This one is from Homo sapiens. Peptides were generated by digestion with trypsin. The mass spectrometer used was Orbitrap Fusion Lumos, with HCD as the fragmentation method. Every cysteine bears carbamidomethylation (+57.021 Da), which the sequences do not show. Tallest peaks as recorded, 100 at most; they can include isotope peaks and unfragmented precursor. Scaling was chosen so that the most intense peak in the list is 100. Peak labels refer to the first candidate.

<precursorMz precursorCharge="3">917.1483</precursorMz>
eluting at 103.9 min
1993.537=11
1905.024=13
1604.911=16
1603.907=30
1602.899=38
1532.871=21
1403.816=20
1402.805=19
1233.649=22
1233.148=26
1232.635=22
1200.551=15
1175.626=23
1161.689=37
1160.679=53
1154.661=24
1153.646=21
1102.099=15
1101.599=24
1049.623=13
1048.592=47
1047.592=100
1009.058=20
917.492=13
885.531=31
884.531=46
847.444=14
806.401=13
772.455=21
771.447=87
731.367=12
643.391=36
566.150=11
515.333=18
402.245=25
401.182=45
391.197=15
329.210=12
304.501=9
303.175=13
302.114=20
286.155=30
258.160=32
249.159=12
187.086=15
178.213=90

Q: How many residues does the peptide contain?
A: 22 residues in total.

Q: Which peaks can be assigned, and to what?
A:
303.175: y2 +QR
402.245: y3 +V
515.333: y4 +I
643.391: y5 +Q
771.447: y6 +Q
884.531: y7 +I
1047.592: y8 +Y
1160.679: y9 +L
1402.805: y10 +K[GG]
1602.899: y12 +AE
1009.058: y16^2
1101.599: y18^2 +GQ
1232.635: y20^2 +DF
286.155: b2 +VW
401.182: b3 +D
258.160: a2
302.114: int. WD
772.455: y6 13C
885.531: y7 13C
1048.592: y8 13C
1102.099: y18^2 13C
1161.689: y9 13C
1403.816: y10 13C
1603.907: y12 13C
1604.911: y12 13C2

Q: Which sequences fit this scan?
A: VWDFGQLSDVAEK[GG]LYIQQIVQR, probability 99%

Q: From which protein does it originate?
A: E3 ubiquitin-protein ligase RNF213 (RNF213, Q63HN8), residues 2579 to 2600.

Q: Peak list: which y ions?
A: y2, y3, y4, y5, y6, y7, y8, y9, y10, y12, y16, y18 and y20.